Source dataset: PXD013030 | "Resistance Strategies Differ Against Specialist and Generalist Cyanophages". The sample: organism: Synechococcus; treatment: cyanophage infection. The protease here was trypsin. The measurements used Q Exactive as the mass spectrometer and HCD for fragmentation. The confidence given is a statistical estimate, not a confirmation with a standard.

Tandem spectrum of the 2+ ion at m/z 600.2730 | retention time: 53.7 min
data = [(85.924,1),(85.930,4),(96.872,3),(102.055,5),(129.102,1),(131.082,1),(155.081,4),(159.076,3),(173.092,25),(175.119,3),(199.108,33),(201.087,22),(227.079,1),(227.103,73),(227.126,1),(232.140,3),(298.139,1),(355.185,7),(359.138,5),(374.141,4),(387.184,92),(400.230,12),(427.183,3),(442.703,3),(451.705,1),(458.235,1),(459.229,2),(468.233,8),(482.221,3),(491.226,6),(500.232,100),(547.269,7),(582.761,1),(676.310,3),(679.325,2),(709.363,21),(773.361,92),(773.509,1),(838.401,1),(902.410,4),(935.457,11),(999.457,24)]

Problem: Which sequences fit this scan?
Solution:
1. AEPEPEM[+15.9949]PAGR, confident, 99%

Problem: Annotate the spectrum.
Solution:
102.055,imm E
173.092,a2
175.119,y1
199.108,internal EP-CO
201.087,b2
227.103,internal EP
232.140,y2
298.139,b3
355.185,y7-CH4SO(2+)
374.141,internal PEM[+15.9949]
387.184,y7(2+)
400.230,y4
427.183,b4
442.703,y8-H2O(2+)
451.705,y8(2+)
468.233,y9-CH4SO(2+)
491.226,y9-H2O(2+)
500.232,y9(2+)
547.269,y5
676.310,y6
709.363,y7-CH4SO
773.361,y7
838.401,y8-CH4SO
902.410,y8
935.457,y9-CH4SO
999.457,y9

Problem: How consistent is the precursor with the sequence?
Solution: Theoretical m/z = 600.2717, thus error = +2.2 ppm.

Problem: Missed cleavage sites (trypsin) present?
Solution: Count: 0.

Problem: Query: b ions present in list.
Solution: b2, b3 and b4.

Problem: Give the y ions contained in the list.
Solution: y1, y2, y4, y5, y6, y7, y8 and y9.